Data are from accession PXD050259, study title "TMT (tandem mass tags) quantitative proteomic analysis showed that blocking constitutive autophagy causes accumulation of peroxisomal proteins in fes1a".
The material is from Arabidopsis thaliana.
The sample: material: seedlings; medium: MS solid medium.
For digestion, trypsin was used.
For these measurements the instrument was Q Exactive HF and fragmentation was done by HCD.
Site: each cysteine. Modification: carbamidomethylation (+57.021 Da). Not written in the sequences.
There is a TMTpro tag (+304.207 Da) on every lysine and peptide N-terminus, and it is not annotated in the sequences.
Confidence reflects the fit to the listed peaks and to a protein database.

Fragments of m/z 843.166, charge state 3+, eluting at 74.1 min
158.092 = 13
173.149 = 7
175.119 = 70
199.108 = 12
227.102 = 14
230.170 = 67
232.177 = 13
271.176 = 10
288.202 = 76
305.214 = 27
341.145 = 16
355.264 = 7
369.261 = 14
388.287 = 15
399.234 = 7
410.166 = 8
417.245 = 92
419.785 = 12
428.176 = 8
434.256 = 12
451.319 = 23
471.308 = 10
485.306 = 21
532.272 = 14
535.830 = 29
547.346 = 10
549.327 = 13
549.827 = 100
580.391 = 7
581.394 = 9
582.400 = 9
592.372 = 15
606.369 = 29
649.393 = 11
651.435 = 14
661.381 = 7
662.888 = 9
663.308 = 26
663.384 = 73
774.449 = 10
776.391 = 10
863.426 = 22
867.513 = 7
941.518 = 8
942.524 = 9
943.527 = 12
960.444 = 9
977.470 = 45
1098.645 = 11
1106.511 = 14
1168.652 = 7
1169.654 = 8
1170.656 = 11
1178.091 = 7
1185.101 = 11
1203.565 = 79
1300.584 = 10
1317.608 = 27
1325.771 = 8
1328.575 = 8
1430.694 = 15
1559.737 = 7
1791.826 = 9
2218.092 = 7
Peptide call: EVQKPLEDITDSLK (prob. 0.90)
Mods: only the fixed ones | Calculated mass: 2526.4727 Da | Share of listed intensity explained: 8% | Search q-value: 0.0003 | Residues whose order the peaks leave open: V2-Q3, P5-D8, T10-D11, S12-L13
Marked peaks: 305.214 is cleaved tag, 434.256 is b1, 451.319 is y1, 547.346 is b4++, 651.435 is y3, 661.381 is b3, 774.449 is b8++, 867.513 is y5